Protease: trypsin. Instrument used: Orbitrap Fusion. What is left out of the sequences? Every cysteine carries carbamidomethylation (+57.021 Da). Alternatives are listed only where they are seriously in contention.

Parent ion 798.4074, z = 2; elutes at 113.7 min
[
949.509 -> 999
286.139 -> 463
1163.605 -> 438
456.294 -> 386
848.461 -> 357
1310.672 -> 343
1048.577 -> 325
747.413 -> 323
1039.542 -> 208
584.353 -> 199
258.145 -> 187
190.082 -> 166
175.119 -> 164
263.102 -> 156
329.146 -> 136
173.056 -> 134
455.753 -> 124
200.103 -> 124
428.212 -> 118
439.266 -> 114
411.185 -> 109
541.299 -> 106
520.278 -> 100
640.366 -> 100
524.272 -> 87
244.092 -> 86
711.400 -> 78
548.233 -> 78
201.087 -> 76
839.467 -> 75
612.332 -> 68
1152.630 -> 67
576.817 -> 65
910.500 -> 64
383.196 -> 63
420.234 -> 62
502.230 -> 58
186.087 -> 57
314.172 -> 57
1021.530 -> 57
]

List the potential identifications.
DGIFDVTTYQPLAR
P(correct): 0.99

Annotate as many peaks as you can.
b2 (173.056), y1 (175.119), a3 (258.145), int. FD (263.102), b3 (286.139), y4-NH3 (439.266), y4 (456.294), b5 (548.233), y5 (584.353), y6 (747.413), y7 (848.461), y8 (949.509), y9 (1048.577), y10 (1163.605), y11 (1310.672)
Apparently also in the isolation window: QAEVIVAQAELIAANG, 2+, precursor 798.94. Ions: y2 (190.082), b2 (200.103), b3 (329.146), b4 (428.212), b5 (541.299), b6 (640.366), b7 (711.400), b9 (910.500), b10 (1039.542), b11 (1152.630)